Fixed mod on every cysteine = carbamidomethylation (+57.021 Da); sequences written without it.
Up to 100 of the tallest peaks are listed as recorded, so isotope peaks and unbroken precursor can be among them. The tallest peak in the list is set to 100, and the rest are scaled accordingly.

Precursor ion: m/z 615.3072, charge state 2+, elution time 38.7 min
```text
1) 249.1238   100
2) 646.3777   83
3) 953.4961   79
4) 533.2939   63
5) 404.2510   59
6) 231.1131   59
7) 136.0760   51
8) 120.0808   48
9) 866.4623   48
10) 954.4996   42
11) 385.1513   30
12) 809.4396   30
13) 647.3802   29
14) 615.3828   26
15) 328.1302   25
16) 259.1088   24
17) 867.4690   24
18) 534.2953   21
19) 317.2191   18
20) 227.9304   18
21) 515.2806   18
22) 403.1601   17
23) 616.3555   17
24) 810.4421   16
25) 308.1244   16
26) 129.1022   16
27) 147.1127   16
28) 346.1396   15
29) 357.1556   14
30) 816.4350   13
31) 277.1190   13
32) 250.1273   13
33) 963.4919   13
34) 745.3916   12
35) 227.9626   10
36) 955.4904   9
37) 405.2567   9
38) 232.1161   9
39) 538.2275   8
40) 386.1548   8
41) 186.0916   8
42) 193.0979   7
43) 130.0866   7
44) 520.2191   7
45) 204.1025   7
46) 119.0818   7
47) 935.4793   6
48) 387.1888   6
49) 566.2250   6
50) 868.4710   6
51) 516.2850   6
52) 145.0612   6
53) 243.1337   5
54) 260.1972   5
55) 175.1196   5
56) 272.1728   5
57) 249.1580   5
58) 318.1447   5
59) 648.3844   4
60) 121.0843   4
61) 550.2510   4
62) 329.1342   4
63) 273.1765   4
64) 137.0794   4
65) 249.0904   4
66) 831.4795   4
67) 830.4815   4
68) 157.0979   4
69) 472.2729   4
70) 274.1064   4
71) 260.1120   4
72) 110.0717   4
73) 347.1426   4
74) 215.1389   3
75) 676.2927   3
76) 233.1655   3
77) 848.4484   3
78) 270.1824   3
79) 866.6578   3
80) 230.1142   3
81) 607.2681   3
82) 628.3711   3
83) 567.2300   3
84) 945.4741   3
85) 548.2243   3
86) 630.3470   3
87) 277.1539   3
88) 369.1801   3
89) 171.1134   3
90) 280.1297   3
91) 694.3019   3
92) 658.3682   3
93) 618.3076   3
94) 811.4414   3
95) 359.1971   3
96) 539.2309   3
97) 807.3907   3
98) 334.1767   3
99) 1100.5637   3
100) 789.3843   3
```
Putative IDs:
#1 EFSGYIESGLK (confidence 99%)
Molecular formula: C56H84N12O19; Intensity explained: 70%; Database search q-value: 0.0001; Taxon: Heterocephalus glaber; Observed mass: 1228.600 Da
Assigned peaks: 120.0808: F immonium | 121.0843: F immonium isotope | 129.1022: y1-H2O | 130.0866: y1-NH3 | 136.0760: Y immonium | 137.0794: Y immonium isotope | 145.0612: internal-SG | 147.1127: y1 | 171.1134: internal-GL | 215.1389: internal-IE-CO | 243.1337: internal-IE | 249.1238: a2 | 249.1580: internal-YI-CO | 250.1273: a2 isotope | 259.1088: b2-H2O | 260.1120: b2-H2O isotope | 260.1972: y2 | 277.1190: b2 | 277.1539: internal-YI | 308.1244: internal-SGY | 317.2191: y3 | 334.1767: internal-GYI | 346.1396: b3-H2O | 347.1426: b3-H2O isotope | 387.1888: internal-IESG | 403.1601: b4-H2O | 404.2510: y4 | 405.2567: y4 isotope | 515.2806: y5-H2O | 516.2850: y5-H2O isotope | 533.2939: y5 | 534.2953: y5 isotope | 566.2250: b5-H2O | 567.2300: b5-H2O isotope | 628.3711: y6-H2O | 646.3777: y6 | 647.3802: y6 isotope | 648.3844: y6 2nd isotope | 809.4396: y7 | 810.4421: y7 isotope | 811.4414: y7 2nd isotope | 848.4484: y8-H2O | 866.4623: y8 | 867.4690: y8 isotope | 868.4710: y8 2nd isotope | 935.4793: y9-H2O | 953.4961: y9 | 954.4996: y9 isotope | 1100.5637: y10

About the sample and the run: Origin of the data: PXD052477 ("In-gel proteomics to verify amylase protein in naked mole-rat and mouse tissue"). Species listed for the study: Mus musculus and Heterocephalus glaber. Sample details: extract: in-gel tryptic digest. Protein cleavage by trypsin. The peptide ions were fragmented by HCD; the mass spectrometer was Orbitrap Exploris 480.